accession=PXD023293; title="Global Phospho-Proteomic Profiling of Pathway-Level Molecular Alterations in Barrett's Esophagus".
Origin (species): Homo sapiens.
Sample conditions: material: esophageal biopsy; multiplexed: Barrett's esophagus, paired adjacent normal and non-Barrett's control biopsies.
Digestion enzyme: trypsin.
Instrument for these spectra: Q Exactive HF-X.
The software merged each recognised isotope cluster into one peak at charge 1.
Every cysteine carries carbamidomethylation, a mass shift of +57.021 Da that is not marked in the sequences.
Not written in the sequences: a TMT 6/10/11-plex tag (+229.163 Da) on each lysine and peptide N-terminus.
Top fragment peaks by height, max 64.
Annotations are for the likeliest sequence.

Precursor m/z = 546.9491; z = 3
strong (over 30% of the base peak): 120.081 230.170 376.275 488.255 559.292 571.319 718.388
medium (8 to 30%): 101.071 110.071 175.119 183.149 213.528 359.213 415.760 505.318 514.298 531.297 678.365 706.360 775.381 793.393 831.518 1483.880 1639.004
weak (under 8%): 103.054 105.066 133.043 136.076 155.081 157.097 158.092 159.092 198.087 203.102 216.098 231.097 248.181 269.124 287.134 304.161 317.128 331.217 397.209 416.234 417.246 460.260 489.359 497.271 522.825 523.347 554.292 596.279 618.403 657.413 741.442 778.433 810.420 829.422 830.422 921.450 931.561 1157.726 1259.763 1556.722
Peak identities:
| m/z | ion |
|---|---|
| 175.12 | y1 +R |
| 304.16 | y2 +E |
| 417.25 | y3 +I |
| 514.30 | y4 +P |
| 571.32 | y5 +G |
| 718.39 | y6 +F |
| 359.21 | b1 +E |
| 488.26 | b2 +E |
| 559.29 | b3 +A |
| 706.36 | b4 +F |
| 793.39 | b5 +S |
| 921.45 | b6 +Q |
| 158.09 | y1-NH3 |
| 287.13 | y2-NH3 |
| 497.27 | y4-NH3 |
| 554.29 | y5-NH3 |
| 829.42 | y7-NH3 |
| 775.38 | b5-H2O |
| 331.22 | a1 |
| 460.26 | a2 |
| 531.30 | a3 |
| 678.37 | a4 |
| 155.08 | int. GP |
| 198.09 | int. SQ-H2O |
| 216.10 | int. SQ |
| 397.21 | int. GPIE |
| 101.07 | Imm-Q |
| 120.08 | Imm-F |
| 230.17 | tag ion |
Sequences that fit:
#1 EEAFSQFGPIER (prob. 0.99)
Molecular formula: C71[13C]4H112N17[15N]O23
Bonds covered: 11 of 11
Species: Homo sapiens
Measured neutral mass: 1637.825 Da
Residues the ladder does not order: none